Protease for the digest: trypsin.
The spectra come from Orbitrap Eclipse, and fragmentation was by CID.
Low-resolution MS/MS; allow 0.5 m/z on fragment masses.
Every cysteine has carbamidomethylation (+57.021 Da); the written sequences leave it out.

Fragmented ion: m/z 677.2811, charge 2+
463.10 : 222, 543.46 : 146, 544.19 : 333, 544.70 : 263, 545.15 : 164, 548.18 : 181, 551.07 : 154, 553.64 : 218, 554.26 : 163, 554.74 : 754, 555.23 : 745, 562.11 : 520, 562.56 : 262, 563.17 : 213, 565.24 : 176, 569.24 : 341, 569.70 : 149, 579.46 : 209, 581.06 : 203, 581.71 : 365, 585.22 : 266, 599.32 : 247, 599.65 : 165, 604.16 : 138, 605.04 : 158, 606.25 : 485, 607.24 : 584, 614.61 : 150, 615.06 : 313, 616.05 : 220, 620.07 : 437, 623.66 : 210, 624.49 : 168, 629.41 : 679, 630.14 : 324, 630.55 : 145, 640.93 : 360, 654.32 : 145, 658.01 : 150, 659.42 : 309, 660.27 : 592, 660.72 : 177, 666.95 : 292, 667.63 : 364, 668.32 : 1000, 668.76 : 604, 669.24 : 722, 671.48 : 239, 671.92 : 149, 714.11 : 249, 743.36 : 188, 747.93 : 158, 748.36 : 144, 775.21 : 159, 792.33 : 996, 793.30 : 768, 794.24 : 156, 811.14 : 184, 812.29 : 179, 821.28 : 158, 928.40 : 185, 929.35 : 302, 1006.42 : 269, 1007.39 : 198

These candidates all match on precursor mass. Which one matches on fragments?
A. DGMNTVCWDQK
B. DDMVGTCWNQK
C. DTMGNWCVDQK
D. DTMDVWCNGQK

D - DTMDVWCNGQK. Matched b and y fragment ions: 1 for A, 2 for B, 3 for C and 8 for D.

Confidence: 0.99
What each peak is: 463.10 (b4) | 562.11 (b5) | 569.24 (y9(2+)) | 606.25 (y5) | 620.07 (y10(2+)) | 668.32 (prec-H2O(2+)) | 748.36 (b6) | 792.33 (y6) | 1006.42 (y8) | 1007.39 (y8+i)